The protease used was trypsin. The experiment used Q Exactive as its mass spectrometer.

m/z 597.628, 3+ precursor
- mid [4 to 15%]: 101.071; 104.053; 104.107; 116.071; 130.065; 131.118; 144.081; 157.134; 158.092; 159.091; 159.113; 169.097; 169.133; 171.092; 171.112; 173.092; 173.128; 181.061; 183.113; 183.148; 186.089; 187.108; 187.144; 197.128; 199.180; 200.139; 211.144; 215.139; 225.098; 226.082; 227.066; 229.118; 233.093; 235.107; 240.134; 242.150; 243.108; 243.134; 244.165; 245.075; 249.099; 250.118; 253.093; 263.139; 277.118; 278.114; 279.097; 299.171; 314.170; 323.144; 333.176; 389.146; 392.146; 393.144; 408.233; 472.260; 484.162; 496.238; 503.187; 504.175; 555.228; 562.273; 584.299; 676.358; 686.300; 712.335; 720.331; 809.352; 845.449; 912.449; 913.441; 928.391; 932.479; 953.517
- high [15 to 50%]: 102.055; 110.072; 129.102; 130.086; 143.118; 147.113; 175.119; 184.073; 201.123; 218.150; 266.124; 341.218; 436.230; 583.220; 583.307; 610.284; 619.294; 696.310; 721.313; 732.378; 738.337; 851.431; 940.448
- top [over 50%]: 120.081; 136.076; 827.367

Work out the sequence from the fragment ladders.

At charge 3+, a precursor m/z of 597.628 gives a neutral mass of 1789.862 Da.

y-ion ladder, read starting at the C-terminus, from H2O plus a proton (19.018):
y1 147.113: +128.095 = K
y2 218.150: +71.037 = A
y3 333.176: +115.026 = D
y4 496.238: +163.062 = Y
y5 610.284: +114.046 = N
y6 738.337: +128.053 = Q
y7 851.431: +113.094 = L/I
MH+ exceeds the last y ion by 939.44, corresponding to a gap of unknown composition

For the b series, read from the N-terminus and start from a proton (1.007):
b2 266.124: +265.117 = a gap that fits H + Q (order open)
b3 323.144: +57.020 = G
b4 436.230: +113.086 = L/I
b5 583.307: +147.077 = F
b6 712.335: +129.028 = E
b7 827.367: +115.032 = D
b8 940.448: +113.081 = L/I

What the steps support is <gap 265.117>GLFEDLLQNYDAK; they leave the rest open. Any L could be I.

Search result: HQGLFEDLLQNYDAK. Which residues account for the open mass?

- HQ: calculated 265.117, observed 265.117
Whole peptide: calculated 1789.864 Da, measured 1789.862.

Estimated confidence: 0.99
Peak labels: [(120.081, "Imm-F"), (827.367, "b7"), (136.076, "Imm-Y"), (110.072, "Imm-H"), (129.102, "y1-H2O"), (218.150, "y2"), (147.113, "y1"), (266.124, "b2"), (436.230, "b4"), (721.313, "y6-NH3"), (738.337, "y6"), (610.284, "y5"), (102.055, "Imm-E"), (143.118, "internal-GL-CO"), (940.448, "b8"), (201.123, "y2-NH3"), (130.086, "y1-NH3"), (583.307, "b5"), (851.431, "y7"), (333.176, "y3"), (101.071, "Imm-Q"), (242.150, "internal-LQ"), (720.331, "y6-H2O"), (249.099, "b2-NH3"), (200.139, "y2-H2O"), (229.118, "internal-DL"), (171.112, "internal-GL"), (245.075, "internal-ED"), (496.238, "y4"), (712.335, "b6"), (243.108, "internal-QN"), (392.146, "internal-FED"), (227.066, "internal-ED-H2O"), (408.233, "a4"), (323.144, "b3"), (299.171, "internal-QGL"), (277.118, "internal-FE"), (278.114, "internal-NY"), (158.092, "internal-QG-CO"), (250.118, "internal-NY-CO"), (809.352, "b7-H2O"), (186.089, "internal-QG"), (279.097, "internal-YD")]